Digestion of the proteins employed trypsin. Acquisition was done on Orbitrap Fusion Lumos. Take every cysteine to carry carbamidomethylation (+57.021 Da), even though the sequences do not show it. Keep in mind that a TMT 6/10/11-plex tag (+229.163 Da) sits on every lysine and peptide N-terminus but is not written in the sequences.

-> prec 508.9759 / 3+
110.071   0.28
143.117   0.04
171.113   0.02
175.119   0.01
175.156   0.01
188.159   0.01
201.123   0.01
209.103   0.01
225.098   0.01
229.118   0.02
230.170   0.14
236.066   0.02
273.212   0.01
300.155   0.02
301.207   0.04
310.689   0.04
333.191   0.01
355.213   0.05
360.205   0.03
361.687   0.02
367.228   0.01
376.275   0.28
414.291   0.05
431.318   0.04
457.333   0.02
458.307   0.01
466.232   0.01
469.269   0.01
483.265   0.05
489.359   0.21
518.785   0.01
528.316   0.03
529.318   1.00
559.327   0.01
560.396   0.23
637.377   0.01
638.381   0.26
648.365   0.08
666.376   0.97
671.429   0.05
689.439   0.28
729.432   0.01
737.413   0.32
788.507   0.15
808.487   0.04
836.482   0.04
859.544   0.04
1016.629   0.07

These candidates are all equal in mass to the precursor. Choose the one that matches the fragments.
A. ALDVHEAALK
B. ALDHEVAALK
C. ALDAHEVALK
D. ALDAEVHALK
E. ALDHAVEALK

(E)

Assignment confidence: secure
Peak assignments: imm. H = 110.071, int AV-CO = 143.117, int AV = 171.113, int LD-CO = 201.123, int HA = 209.103, int LD = 229.118, intact tag = 230.170, a1 = 273.212, int AVE = 300.155, b1 = 301.207, b5-H2O++ = 360.205, y1 = 376.275, b2 = 414.291, b7++ = 483.265, y2 = 489.359, b8++ = 518.785, b3 = 529.318, y3 = 560.396, a4 = 638.381, b4-H2O = 648.365, b4 = 666.376, y4-H2O = 671.429, y4 = 689.439, b5 = 737.413, y5 = 788.507, a6 = 808.487, b6 = 836.482, y6 = 859.544